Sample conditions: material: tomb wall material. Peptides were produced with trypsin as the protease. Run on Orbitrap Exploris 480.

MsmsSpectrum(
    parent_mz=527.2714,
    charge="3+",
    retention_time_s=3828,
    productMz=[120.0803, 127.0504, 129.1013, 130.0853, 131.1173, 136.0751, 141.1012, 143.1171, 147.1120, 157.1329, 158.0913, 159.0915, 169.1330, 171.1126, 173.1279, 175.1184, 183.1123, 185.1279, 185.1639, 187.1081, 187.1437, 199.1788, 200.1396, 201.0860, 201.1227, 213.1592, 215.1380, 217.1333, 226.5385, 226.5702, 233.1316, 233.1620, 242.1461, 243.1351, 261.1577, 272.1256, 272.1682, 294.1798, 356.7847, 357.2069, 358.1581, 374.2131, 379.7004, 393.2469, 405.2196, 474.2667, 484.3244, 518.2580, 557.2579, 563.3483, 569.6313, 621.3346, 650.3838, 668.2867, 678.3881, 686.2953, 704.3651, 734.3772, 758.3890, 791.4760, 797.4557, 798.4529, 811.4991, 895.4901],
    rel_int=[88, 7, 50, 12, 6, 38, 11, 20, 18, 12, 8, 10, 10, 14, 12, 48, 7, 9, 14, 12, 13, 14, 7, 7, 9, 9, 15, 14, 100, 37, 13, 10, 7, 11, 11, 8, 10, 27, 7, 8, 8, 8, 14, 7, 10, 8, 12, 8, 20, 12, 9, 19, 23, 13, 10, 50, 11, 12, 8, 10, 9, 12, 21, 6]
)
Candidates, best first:
  KPSEDEPFSGLVFK	almost certain, 99%
Mods: none
Formula: C73H110N16O23
Precursor mass error: -0.4 ppm
Explained intensity: 31%
Backbone bonds with an ion: 8 of 13
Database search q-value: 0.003
Precursor neutral mass: 1578.792 Da
Stretches of unproven order: K1-D5, G10-L11
Assignments: 147.1120 [y1] | 294.1798 [y2] | 393.2469 [y3] | 563.3483 [y5] | 650.3838 [y6] | 797.4557 [y7] | 557.2579 [b5] | 686.2953 [b6] | 129.1013 [y1-H2O] | 130.0853 [y1-NH3] | 668.2867 [b6-H2O] | 120.0803 [Imm-F]